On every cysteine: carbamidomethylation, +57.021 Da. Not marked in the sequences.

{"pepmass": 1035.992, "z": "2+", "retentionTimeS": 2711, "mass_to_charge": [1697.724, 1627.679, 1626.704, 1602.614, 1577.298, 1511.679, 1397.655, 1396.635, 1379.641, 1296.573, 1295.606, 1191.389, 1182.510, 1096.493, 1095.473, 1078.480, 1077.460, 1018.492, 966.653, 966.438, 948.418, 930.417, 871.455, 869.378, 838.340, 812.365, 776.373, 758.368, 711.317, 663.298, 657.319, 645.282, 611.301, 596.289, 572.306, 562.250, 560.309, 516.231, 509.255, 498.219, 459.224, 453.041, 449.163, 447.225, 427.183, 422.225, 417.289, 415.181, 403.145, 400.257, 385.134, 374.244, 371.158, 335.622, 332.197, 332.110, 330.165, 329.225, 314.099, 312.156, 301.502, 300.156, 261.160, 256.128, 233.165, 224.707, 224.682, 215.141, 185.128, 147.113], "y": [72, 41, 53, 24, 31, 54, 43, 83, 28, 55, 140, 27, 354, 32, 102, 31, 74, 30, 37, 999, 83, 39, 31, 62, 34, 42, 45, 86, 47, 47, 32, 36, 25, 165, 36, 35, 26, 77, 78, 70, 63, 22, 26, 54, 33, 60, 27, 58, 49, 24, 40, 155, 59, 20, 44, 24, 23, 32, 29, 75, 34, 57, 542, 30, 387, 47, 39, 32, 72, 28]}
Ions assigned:
y1	147.113
IA internal	185.128
TL internal	215.141
a2	233.165
PGT internal	256.128
b2	261.160
IAD internal	300.156
DTL-H2O internal	312.156
DDT-H2O internal	314.099
DTL internal	330.165
DDT internal	332.110
FIA internal	332.197
SEPG internal	371.158
b3	374.244
ADDT internal	403.145
IADD internal	415.181
y4	422.225
FIAD internal	447.225
y5	509.255
b5	560.309
y6	596.289
b6-H2O	657.319
y7	711.317
b7-H2O	758.368
b7	776.373
y8	812.365
y9	869.378
b8-H2O	871.455
y10-H2O	948.418
y10	966.438
y11-H2O	1077.460
y11	1095.473
y12	1182.510
y13	1295.606
y14	1396.635
y15	1511.679
y16	1626.704
y17	1697.724
Candidates, best first:
#1 LFIADDTLSEPGTDSSSSTK (near certain)
Calculated monoisotopic mass: 2069.9641 Da
Share of listed intensity explained: 79%
Bonds covered: 16 of 19
Stretches of unproven order: L1-F2, S17-T19

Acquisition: Derived from Streptomyces peucetius subsp. caesius. Protease for the digest: trypsin. Tandem mass spectra were obtained on Q Exactive HF by means of HCD fragmentation.